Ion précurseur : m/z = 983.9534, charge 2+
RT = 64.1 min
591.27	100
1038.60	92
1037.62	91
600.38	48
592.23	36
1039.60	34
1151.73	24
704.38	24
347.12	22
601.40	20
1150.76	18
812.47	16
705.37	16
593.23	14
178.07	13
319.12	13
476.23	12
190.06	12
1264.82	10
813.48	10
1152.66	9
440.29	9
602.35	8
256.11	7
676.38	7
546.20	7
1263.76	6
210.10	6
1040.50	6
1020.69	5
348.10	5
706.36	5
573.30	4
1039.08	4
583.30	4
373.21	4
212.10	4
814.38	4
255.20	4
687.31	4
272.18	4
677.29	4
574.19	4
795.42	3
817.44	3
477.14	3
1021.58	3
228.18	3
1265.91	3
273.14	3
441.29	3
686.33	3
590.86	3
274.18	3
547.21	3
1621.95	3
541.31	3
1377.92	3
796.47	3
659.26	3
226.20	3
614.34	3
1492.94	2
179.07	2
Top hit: (cam)-C(cam)EEDLLLPQPDC(cam)PAPR
Confidence in the match: fair
Alternative assignments: C(cam)E(cam)EDLLLPQPDC(cam)PAPR (speculative)
Positional isomers that this scan does not fully resolve.
Peaks accounted for for the first candidate:
| m/z | ion |
|---|---|
| 591.27 | b4 |
| 1037.62 | y9 |
| 600.38 | y5 |
| 592.23 | b4 M+1 |
| 704.38 | b5 |
| 347.12 | b2 |
| 601.40 | y5 M+1 |
| 1150.76 | y10 |
| 812.47 | y7 |
| 319.12 | a2 |
| 476.23 | b3 |
| 190.06 | a1 |
| 813.48 | y7 M+1 |
| 440.29 | y4 |
| 676.38 | a5 |
| 1263.76 | y11 |
| 573.30 | b4-H2O |
| 583.30 | y5-NH3 |
| 255.20 | y2-NH3 |
| 687.31 | b5-NH3 |
| 272.18 | y2 |
| 795.42 | y7-NH3 |
| 817.44 | b6 |
| 477.14 | b3 M+1 |
| 441.29 | y4 M+1 |
| 686.33 | b5-H2O |

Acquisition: The proteins underwent trypsin digestion. Acquired with HCD fragmentation. The fragment scans are low resolution (about ±0.5 m/z).